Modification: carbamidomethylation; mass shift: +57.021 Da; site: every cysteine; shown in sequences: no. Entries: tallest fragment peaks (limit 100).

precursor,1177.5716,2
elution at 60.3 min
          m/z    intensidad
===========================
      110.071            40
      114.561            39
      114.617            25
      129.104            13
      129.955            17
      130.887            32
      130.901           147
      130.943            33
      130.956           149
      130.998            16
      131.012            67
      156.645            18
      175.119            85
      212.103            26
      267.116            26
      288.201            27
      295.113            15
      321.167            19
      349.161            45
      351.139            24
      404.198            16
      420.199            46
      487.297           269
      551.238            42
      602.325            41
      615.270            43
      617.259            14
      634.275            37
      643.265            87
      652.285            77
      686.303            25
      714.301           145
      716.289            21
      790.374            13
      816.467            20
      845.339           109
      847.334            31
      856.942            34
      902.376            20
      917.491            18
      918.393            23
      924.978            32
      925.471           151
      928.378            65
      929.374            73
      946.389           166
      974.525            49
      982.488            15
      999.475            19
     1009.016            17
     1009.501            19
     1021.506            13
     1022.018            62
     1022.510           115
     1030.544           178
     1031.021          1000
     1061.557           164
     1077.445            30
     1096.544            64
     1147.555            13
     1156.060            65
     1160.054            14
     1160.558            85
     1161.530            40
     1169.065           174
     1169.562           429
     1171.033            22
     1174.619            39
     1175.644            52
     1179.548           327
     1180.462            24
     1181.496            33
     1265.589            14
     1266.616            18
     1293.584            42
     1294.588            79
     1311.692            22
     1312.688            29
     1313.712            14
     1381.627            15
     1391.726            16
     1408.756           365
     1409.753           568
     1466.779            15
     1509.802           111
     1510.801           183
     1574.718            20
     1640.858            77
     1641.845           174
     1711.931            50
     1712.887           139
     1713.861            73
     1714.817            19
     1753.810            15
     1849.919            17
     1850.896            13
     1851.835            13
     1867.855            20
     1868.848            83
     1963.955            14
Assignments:
- immonium H, 110.071
- y1, 175.119
- a2, 267.116
- y2, 288.201
- b2, 295.113
- internal PNH, 349.161
- internal PNHA, 420.199
- y4, 487.297
- internal PNHAM, 551.238
- y5, 602.325
- a5, 615.270
- b5, 643.265
- internal PNHAMT, 652.285
- a6, 686.303
- b6, 714.301
- y7, 816.467
- b7, 845.339
- y8, 917.491
- a8, 918.393
- y17^2, 924.978
- b8-H2O, 928.378
- b8-NH3, 929.374
- b8, 946.389
- y9, 974.525
- y19-H2O^2, 1021.506
- y19-NH3^2, 1022.018
- y10, 1061.557
- precursor-NH3^2, 1169.065
- precursor-NH3^2+i, 1169.562
- a11, 1265.589
- b11, 1293.584
- y12, 1311.692
- y12+i, 1312.688
- y13-NH3, 1391.726
- y13, 1408.756
- y13+i, 1409.753
- y14, 1509.802
- y14+i, 1510.801
- y15, 1640.858
- b17, 1867.855
Best hit: YMPNHAMTPHISGTTIDAQLR
Match probability: 99%
Runners-up: -
Modified residues: none | Measured neutral mass: 2353.129 Da | Order not fixed by the main ion series: Y1-M2, P3-N4, H10-I11, T15-I16, A18-Q19

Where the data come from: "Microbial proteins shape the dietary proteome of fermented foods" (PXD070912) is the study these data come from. Sample conditions: material: tempeh; extract: SDS lysate, S-Trap tryptic peptides. Protease used: trypsin. For these measurements the instrument was Orbitrap Exploris 480 and fragmentation was done by HCD.